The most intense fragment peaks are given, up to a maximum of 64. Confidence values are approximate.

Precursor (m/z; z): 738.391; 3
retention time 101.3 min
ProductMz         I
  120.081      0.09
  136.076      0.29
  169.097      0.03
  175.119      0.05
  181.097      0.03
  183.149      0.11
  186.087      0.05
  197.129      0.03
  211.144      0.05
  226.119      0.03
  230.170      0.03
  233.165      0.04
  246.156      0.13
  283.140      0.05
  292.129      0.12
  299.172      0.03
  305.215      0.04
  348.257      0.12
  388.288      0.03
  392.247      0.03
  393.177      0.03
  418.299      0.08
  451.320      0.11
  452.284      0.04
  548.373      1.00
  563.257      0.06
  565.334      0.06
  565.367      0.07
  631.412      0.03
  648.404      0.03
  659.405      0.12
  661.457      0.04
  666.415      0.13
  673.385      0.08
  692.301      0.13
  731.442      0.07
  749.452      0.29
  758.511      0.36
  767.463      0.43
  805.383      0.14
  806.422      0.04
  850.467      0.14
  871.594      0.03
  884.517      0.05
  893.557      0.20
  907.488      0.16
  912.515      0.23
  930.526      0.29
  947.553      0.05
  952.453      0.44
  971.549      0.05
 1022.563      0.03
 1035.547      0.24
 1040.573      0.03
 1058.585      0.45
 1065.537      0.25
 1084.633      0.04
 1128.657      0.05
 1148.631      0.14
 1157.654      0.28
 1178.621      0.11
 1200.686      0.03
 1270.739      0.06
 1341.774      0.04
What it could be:
1) [+304.2071]-LM[+15.9949]GDLGQLIFLEW[+15.9949]DAR (prob. 90%)
Chemical formula: C94[13C]7H158N22[15N]2O29S | Theoretical neutral mass: 2212.1523 Da | Protein match: NADH dehydrogenase [ubiquinone] 1 alpha subcomplex subunit 9, mitochondrial (Ndufa9, Q5BK63) | Taxon: Rattus norvegicus | Precursor neutral mass: 2212.151 Da
Fragment annotation: [(120.081, "imm. F"), (175.119, "y1"), (181.097, "y3++"), (246.156, "y2"), (299.172, "int(LGQ)"), (305.215, "tag ion"), (418.299, "b1"), (563.257, "y4"), (565.334, "b2"), (673.385, "b4-CH4SO"), (692.301, "y5"), (805.383, "y6"), (850.467, "b5"), (907.488, "b6"), (952.453, "y7"), (971.549, "b7-CH4SO"), (1035.547, "b7"), (1065.537, "y8"), (1084.633, "b8-CH4SO"), (1148.631, "b8"), (1178.621, "y9")]

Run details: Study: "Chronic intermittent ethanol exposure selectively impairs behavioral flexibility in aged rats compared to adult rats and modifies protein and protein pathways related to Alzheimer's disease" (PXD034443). Sample species: Rattus norvegicus. The digestion used trypsin. Instrument of acquisition: Q Exactive HF.